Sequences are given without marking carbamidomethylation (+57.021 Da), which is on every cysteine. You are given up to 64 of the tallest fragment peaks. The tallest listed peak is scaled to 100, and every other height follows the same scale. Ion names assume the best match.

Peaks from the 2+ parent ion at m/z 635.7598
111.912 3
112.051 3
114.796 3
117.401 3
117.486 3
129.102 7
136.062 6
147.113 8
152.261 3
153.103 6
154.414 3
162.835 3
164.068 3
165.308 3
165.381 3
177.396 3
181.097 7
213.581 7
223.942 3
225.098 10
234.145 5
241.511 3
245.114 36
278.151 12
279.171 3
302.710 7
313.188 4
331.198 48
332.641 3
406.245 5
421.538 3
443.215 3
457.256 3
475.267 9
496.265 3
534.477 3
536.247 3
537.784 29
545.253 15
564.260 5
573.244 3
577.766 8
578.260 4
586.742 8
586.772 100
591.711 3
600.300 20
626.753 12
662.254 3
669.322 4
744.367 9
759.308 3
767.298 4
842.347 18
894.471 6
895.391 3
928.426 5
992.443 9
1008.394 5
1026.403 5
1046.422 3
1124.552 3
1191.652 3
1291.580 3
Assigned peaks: y1 (147.113), y2 (234.145), y3 (331.198), y6 (600.300), y7 (767.298), y8 (895.391), y9 (992.443), y10++ (545.253), y1-H2O (129.102), y3-H2O (313.188), y7-H3PO4 (669.322), y9-H3PO4 (894.471), y10-H3PO4++ (496.265), y10-H2O++ (536.247), b2-H3PO4 (181.097), b3-H3PO4 (278.151), b4-H3PO4 (406.245), b5-H3PO4 (573.244), b8-H3PO4 (842.347), precursor-H3PO4++ (586.772), precursor-H2O++ (626.753), internal PKS[Phospho]PGD (662.254)
Assignment: T[Phospho]PPKS[Phospho]PGDPSK
Chance of being right: 99%
Chemical formula: C48H81N13O23P2; Theoretical neutral mass: 1269.5044 Da; Error: +0.5 ppm; Matched intensity: 56%; Source protein: Tubulin polymerization-promoting protein (TPPP, O94811); Organism: Homo sapiens; Observed mass: 1269.505 Da; Residues the ladder does not order: P6-D8

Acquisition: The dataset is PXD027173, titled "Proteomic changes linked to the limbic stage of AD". In terms of species, the sample is from Homo sapiens. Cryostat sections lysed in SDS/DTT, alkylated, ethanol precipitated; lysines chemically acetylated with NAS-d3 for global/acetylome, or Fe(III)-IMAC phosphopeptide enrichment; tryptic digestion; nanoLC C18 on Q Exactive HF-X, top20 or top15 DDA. Sample details: material: brain tissue, hippocampal formation; clinical group: Alzheimer's disease (Braak stage III-IV); extract: Fe(III)-IMAC phosphopeptide enrichment. The digest was prepared with trypsin. Fragmented by HCD.